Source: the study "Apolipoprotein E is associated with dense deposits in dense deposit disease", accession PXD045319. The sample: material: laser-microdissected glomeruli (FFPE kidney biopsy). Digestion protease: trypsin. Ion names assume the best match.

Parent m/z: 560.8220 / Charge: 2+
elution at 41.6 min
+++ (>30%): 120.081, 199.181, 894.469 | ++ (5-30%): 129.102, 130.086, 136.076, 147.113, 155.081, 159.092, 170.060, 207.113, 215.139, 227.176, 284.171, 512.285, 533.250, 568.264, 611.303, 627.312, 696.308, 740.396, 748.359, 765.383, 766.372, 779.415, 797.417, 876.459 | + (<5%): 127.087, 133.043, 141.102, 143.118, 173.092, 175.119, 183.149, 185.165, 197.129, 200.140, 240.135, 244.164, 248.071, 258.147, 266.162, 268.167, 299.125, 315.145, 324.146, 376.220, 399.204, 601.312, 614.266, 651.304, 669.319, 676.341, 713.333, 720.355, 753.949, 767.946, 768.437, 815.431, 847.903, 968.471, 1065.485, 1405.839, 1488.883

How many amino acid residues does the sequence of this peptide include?
It contains 10 residues.

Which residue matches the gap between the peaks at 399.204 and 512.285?
Gap 113.081: leucine or isoleucine (L/I), residue mass 113.084.

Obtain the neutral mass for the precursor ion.
1119.629 Da, found by subtracting 1.00728 from the m/z and multiplying the difference by 2.

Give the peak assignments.
147.113: y1 +K; 284.171: y2 +H; 399.204: y3 +N[Deamidated]; 512.285: y4 +L; 627.312: y5 +D; 740.396: y6 +L; 797.417: y7 +G; 894.469: y8 +P; 227.176: b2 +LL; 129.102: y1-H2O; 130.086: y1-NH3; 266.162: y2-H2O; 876.459: y8-H2O; 199.181: a2; 127.087: PG-CO internal; 155.081: PG internal; 268.167: LPG internal; 611.303: PGLDLN[Deamidated] internal

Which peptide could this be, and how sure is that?
LLPGLDLN[Deamidated]HK - 99%